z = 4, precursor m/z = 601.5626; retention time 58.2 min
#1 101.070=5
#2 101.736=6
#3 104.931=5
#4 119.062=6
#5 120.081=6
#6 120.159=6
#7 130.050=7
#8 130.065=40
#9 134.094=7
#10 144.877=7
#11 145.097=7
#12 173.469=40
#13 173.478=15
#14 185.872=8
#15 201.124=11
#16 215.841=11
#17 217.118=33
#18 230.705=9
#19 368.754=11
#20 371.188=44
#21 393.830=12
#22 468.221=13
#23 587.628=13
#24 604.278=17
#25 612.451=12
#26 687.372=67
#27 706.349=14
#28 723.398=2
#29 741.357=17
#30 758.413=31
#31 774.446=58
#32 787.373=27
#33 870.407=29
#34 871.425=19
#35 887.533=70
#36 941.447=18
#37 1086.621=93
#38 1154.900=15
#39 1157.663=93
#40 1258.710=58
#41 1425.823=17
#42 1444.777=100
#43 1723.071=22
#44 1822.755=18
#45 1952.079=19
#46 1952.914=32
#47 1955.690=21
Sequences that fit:
* EDLRSWTAADTAAQITQRKLE: 0.90
Modified residues: none | Formula: C102H167N31O36 | Matched intensity: 55% | Cleavages seen: 9 of 20 | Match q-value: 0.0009 | Taxon: Homo sapiens | Neutral mass: 2402.221 Da | Residues whose order the peaks leave open: E1-W6, A13-Q14, T16-E21
Fragment annotation: 101.07 -> imm(Q); 130.05 -> y1-H2O; 687.37 -> y12++; 758.41 -> y14++; 774.45 -> y6; 787.37 -> b6; 870.41 -> b7-H2O; 887.53 -> y7; 941.45 -> b8-H2O; 1086.62 -> y9; 1157.66 -> y10; 1258.71 -> y11; 1444.78 -> y13

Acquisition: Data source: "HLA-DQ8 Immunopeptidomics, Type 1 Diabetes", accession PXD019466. The sample is from Homo sapiens. The sample: material: B lymphoblastoid cells (EBV-transformed), HLA-DQ8 immunopurified peptides; extract: anti-HLA-DQ immunoaffinity, acid elution. No protease was added before measurement. MS instrument: Orbitrap Fusion.